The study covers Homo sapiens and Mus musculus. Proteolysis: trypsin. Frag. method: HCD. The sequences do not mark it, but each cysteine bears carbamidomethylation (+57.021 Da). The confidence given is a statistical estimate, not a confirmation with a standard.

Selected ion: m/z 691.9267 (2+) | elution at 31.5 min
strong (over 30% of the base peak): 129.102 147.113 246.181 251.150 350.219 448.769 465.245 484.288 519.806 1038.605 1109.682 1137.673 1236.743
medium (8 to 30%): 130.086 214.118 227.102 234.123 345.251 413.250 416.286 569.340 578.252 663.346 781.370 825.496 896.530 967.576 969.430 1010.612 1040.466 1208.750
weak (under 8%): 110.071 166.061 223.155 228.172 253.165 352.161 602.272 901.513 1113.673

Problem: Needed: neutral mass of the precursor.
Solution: With 1.00728 as the proton mass, (m/z − 1.00728) × 2 = 1381.839 Da.

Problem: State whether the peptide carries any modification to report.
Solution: Nope.

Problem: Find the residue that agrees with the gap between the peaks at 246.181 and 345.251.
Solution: Difference 99.070, in line with valine (V) (residue mass 99.068).

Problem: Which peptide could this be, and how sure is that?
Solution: IRVLSQQAAAVVK (confidence 0.99)

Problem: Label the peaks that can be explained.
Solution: 129.102 y1-H2O, 130.086 y1-NH3, 147.113 y1, 214.118 int AAA, 228.172 y2-H2O, 246.181 y2, 253.165 b2-NH3, 345.251 y3, 413.250 b7^2, 416.286 y4, 448.769 b8^2, 484.288 b9^2, 519.806 b10^2, 569.340 b11^2, 825.496 b7, 896.530 b8, 901.513 y9, 967.576 b9, 1010.612 a10, 1038.605 b10, 1109.682 a11, 1137.673 b11, 1208.750 a12, 1236.743 b12